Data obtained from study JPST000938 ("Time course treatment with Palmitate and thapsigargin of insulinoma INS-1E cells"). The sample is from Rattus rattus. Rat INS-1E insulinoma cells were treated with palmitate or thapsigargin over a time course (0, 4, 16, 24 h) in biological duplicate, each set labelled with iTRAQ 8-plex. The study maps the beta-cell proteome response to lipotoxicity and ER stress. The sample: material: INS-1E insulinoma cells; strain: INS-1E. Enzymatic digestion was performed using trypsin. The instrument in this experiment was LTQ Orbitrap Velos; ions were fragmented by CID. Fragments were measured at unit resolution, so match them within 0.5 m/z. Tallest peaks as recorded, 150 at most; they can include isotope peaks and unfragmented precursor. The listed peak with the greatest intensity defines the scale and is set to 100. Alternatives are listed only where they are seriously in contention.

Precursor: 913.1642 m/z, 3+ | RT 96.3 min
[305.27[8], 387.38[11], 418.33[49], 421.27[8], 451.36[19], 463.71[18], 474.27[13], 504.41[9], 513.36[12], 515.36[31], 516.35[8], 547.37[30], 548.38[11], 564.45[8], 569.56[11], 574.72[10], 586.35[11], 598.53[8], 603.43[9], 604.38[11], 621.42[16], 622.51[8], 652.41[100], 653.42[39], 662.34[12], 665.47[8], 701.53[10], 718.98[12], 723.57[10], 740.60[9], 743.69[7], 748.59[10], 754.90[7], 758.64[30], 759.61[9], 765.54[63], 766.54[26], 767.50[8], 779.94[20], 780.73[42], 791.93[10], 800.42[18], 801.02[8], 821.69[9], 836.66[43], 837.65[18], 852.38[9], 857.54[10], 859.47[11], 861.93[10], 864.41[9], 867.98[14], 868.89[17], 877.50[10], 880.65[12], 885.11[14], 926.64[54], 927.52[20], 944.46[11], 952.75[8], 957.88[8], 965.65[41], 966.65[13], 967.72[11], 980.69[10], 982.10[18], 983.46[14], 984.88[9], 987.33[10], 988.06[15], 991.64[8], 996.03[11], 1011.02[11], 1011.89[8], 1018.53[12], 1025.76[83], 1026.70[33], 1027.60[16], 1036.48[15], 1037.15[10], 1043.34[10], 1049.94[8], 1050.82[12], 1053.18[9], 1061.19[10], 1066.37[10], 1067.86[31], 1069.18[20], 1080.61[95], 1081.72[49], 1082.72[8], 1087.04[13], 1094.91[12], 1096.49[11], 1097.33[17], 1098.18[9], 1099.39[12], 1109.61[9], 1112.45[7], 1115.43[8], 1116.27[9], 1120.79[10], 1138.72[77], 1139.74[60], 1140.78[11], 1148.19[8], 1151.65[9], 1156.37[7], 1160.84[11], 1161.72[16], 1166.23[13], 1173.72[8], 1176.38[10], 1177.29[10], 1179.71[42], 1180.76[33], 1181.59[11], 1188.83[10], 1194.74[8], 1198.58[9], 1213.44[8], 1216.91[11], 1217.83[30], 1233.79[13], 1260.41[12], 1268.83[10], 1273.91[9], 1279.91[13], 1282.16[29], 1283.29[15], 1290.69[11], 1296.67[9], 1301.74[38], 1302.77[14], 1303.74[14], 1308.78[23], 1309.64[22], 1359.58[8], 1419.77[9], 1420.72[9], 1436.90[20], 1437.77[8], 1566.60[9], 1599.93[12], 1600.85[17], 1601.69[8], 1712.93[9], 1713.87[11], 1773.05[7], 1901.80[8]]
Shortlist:
1. [iTRAQ8plex]-LEGPGPAVLYQEVDEAIHQLVR (confident, 99%)
PTMs: an iTRAQ 8-plex tag on the N-terminus | Monoisotopic mass: 2736.4753 Da | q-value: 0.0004 | Measured neutral mass: 2736.471 Da
Annotation: 387.38: y3, 418.33: b1, 515.36: y4, 516.35: y4 M+1, 547.37: b2, 548.38: b2 M+1, 604.38: b3, 652.41: y5, 653.42: y5 M+1, 701.53: b4, 718.98: y12++, 758.64: b5, 759.61: b5 M+1, 765.54: y6, 766.54: y6 M+1, 779.94: b12++, 800.42: y13++, 836.66: y7, 837.65: y7 M+1, 926.64: b7, 927.52: b7 M+1, 965.65: y8, 966.65: y8 M+1, 987.33: b16++, 1025.76: b8, 1026.70: b8 M+1, 1067.86: y19++, 1080.61: y9, 1081.72: y9 M+1, 1112.45: b18++, 1138.72: b9, 1139.74: b9 M+1, 1160.84: y21++, 1161.72: y10-H2O, 1176.38: b19++, 1179.71: y10, 1180.76: y10 M+1, 1282.16: b21++, 1301.74: b10, 1302.77: b10 M+1, 1308.78: y11, 1309.64: y11 M+1, 1436.90: y12, 1437.77: y12 M+1, 1599.93: y13, 1712.93: y14, 1713.87: y14 M+1, 1773.05: b14